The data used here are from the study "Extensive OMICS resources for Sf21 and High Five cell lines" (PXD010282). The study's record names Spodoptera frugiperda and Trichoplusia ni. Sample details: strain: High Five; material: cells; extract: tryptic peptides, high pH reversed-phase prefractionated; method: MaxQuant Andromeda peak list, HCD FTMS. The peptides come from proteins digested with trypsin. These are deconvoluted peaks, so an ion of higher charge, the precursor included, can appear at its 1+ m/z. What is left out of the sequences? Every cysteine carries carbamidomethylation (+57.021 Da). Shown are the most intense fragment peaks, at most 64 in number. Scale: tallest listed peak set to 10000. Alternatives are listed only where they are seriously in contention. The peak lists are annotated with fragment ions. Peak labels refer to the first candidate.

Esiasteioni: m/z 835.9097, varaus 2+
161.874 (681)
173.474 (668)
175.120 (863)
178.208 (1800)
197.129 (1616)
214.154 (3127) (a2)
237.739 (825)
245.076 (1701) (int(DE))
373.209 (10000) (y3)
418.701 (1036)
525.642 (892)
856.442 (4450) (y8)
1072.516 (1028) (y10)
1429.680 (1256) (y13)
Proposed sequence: QLDELTDPDASIPEK
Assignment confidence: very likely, 90%
PTMs: none
Calculated monoisotopic mass: 1669.8047 Da
Backbone bonds with an ion: 4 of 14
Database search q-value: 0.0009
Protein: DNA topoisomerase I (LOC113493278, A0A7E5VFB6)
Position in protein: 753-767
Species: Trichoplusia ni
Observed mass: 1669.805 Da
Order taken from the database: Q1-L2, D3-L5, T6-D7, P8-I12, P13-K15